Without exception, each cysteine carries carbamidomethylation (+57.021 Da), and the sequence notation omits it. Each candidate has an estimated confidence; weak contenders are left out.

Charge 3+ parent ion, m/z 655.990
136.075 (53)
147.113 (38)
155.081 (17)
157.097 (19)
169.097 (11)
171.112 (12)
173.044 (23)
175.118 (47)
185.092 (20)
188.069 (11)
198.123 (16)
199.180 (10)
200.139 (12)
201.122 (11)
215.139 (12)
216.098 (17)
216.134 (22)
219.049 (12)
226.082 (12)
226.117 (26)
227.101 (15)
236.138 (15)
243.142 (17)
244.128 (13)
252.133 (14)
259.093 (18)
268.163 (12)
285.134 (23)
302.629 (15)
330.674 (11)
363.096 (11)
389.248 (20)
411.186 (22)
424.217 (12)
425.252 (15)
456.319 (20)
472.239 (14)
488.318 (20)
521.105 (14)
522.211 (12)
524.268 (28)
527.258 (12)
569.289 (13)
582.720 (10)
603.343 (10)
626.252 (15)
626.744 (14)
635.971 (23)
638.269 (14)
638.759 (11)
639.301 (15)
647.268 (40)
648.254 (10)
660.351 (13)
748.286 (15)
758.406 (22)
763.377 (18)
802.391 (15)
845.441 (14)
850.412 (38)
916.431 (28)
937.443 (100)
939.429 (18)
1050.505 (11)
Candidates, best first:
1) SKEELTNNISSCDVNKK	secure
Modified residues: only the fixed ones | Chemical formula: C79H136N24O32S | Explained intensity: 30% | Backbone bonds with an ion: 10 of 16 | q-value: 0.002 | Protein match: AP2 domain transcription factor (PF3D7_1222400, Q8I5J1) | Residues whose order the peaks leave open: S1-K2, E3-N7, N15-K16
Peak assignments: 147.11 (y1), 198.12 (b2-H2O), 216.13 (b2), 363.10 (internal-SCD), 389.25 (y3), 488.32 (y4), 569.29 (b5-H2O), 603.34 (y5), 763.38 (y6), 802.39 (b7), 850.41 (y7), 916.43 (b8), 937.44 (y8), 1050.51 (y9)

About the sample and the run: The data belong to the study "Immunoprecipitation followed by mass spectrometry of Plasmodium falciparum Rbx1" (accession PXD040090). The biological source of the sample is Plasmodium falciparum 3D7. The sample: treatment: Myc-Trap immunoprecipitation; extract: anti-Myc immunoprecipitate eluate. The protease here was trypsin. The fragmentation method was HCD, and the measurements were made on Q Exactive HF.